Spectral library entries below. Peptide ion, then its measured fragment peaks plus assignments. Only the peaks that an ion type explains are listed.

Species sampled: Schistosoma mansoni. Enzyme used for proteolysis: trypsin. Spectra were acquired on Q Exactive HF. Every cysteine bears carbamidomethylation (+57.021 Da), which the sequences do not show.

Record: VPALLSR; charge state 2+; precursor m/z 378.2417
72.081; 100 [imm V]
86.097; 46 [imm L/I]
175.118; 16 [y1]
328.707; 8 [y6(2+)]
375.235; 5 [y3]
488.317; 21 [y4]
559.355; 35 [y5]
ID confidence: highly likely

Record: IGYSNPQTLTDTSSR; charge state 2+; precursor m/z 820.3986
136.075; 19 [imm Y]
171.112; 2 [b2]
175.119; 4 [y1]
193.097; 2 [internal GY-28]
221.092; 2 [internal GY]
226.118; 5 [internal PQ]
308.123; 1 [internal GYS]
327.166; 2 [internal PQT]
349.183; 1 [y3]
450.230; 14 [y4]
518.225; 2 [b5-17]
535.250; 2 [b5]
565.258; 5 [y5]
666.305; 13 [y6]
779.386; 10 [y7]
880.436; 27 [y8]
991.466; 3 [y9-17]
1008.493; 9 [y9]
1087.542; 3 [y10-18]
1088.525; 4 [y10-17]
1105.546; 100 [y10]
1219.589; 7 [y11]
1306.622; 13 [y12]
ID confidence: almost certain

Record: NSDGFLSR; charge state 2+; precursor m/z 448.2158
86.097; 100 [imm L/I]
87.056; 38 [a1]
88.040; 43 [imm D]
112.087; 4 [imm R-17]
120.081; 34 [imm F]
158.092; 5 [y1-17]
174.087; 20 [a2]
175.118; 25 [y1]
185.055; 5 [b2-17]
202.082; 16 [b2]
245.124; 8 [y2-17]
262.150; 19 [y2]
358.207; 9 [y3-17]
375.234; 33 [y3]
522.301; 18 [y4]
579.324; 97 [y5]
676.339; 5 [y6-18]
677.321; 4 [y6-17]
694.350; 47 [y6]
781.383; 13 [y7]
ID confidence: almost certain

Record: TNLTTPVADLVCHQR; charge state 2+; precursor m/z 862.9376
175.119; 23 [y1]
216.098; 26 [b2]
329.181; 4 [b3]
812.418; 11 [y6]
927.447; 9 [y7]
1194.602; 100 [y10]
1295.644; 9 [y11]
1396.696; 15 [y12]
ID confidence: almost certain

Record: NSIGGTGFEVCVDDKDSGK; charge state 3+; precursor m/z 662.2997
147.112; 7 [y1]
159.076; 5 [internal GT]
173.128; 20 [internal SI-28]
174.087; 36 [a2]
177.102; 11 [internal GF-28]
183.112; 3 [internal SI-18]
184.071; 13 [b2-18]
185.055; 2 [b2-17]
198.087; 8 [internal GGT-18]
201.122; 4 [internal SI]
202.082; 40 [b2]
204.134; 4 [y2]
205.096; 13 [internal GF]
216.097; 3 [internal GGT]
232.111; 4 [internal VC-28]
260.105; 7 [internal VC]
273.120; 3 [internal GGTG]
277.117; 8 [internal FE]
291.165; 23 [y3]
297.155; 20 [b3-18]
298.139; 9 [b3-17]
315.165; 20 [b3]
334.139; 11 [internal GFE]
406.192; 12 [y4]
490.158; 3 [internal CVDD]
534.287; 27 [y5]
649.313; 25 [y6]
764.340; 41 [y7]
863.407; 33 [y8]
1005.431; 9 [y9-18]
1023.438; 100 [y9]
1233.535; 22 [y11-18]
1251.552; 46 [y11]
ID confidence: almost certain

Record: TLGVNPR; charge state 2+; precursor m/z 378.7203
70.066; 15 [imm P]
72.081; 19 [imm V]
74.061; 10 [a1]
86.097; 54 [imm L/I]
87.055; 1 [imm N]
112.087; 1 [imm R-17]
175.119; 11 [y1]
187.144; 69 [a2]
215.139; 7 [b2]
255.145; 8 [y2-17]
272.171; 2 [y2]
369.188; 5 [y3-17]
542.304; 100 [y5]
655.388; 5 [y6]
ID confidence: highly likely